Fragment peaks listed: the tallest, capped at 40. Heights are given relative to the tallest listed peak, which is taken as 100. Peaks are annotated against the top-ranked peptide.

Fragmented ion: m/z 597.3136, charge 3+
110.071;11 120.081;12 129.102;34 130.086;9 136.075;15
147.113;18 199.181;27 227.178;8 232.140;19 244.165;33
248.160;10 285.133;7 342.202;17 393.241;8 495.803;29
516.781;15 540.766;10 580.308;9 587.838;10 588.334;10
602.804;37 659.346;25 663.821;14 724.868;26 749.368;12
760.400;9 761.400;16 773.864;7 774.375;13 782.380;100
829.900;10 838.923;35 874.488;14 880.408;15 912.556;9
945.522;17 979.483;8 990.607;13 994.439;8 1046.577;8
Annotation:
199.181: a2
227.178: b2
232.140: y2
342.202: b3
516.781: y9++
602.804: y11++
659.346: y12++
724.868: y13++
773.864: y14-NH3++
782.380: y14++
838.923: y15++
945.522: y8
Ranked matches: {"ILDMIGDSSIRKNDGR": 0.99}
Mods: none
Backbone bonds with an ion: 8 of 15
Species: Akkermansia muciniphila
Precursor neutral mass: 1788.919 Da
Order taken from the database: G6-D7, S9-D14, G15-R16

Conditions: The biological material was derived from Akkermansia muciniphila ATCC BAA-835. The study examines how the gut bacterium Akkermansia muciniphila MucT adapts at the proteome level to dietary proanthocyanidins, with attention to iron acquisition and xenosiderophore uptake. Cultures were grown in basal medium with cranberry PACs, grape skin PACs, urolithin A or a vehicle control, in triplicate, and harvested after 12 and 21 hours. Recorded for this sample: strain: MucT (ATCC BAA-835); material: cells; medium: basal medium; treatment: vehicle control; time: 21 h. The peptides come from proteins digested with trypsin. Data were collected with HCD fragmentation on Orbitrap Exploris 480.